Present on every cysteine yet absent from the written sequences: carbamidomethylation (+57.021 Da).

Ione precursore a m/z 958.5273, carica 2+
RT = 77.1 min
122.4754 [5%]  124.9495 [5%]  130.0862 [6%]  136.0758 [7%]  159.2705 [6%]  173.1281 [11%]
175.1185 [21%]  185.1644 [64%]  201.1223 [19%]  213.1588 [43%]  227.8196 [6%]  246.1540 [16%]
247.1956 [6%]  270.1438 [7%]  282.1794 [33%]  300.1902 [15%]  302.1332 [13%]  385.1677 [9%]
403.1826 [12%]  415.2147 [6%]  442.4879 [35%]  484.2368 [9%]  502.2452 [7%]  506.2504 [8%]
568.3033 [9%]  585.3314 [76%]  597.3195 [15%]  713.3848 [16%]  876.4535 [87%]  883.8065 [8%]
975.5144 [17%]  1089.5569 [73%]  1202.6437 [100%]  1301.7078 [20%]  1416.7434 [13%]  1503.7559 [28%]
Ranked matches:
* VISLSDVLNVYQPEIAR: 99%
PTMs: none | Chemical formula: C86H142N22O27 | Monoisotopic mass: 1915.0415 Da | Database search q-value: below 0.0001 | Residues whose order the peaks leave open: V1-I2, P13-I15
Peak assignments: 136.0758 is imm Y | 173.1281 is int. IS-CO | 175.1185 is y1 | 185.1644 is a2 | 201.1223 is int. IS | 213.1588 is b2 | 246.1540 is y2 | 282.1794 is b3-H2O | 300.1902 is b3 | 302.1332 is int. SDV | 403.1826 is int. SLSD | 415.2147 is int. LSDV | 568.3033 is y5-NH3 | 585.3314 is y5 | 597.3195 is b6-H2O | 713.3848 is y6 | 876.4535 is y7 | 975.5144 is y8 | 1089.5569 is y9 | 1202.6437 is y10 | 1301.7078 is y11 | 1416.7434 is y12 | 1503.7559 is y13

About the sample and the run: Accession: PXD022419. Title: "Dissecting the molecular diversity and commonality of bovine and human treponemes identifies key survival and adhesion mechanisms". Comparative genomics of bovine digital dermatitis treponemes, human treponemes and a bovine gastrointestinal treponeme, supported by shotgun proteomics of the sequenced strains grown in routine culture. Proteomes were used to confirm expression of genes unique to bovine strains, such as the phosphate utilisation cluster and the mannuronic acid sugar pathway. Recorded for this sample: material: cell pellet. Protease for the digest: trypsin. Instrument used: Q Exactive.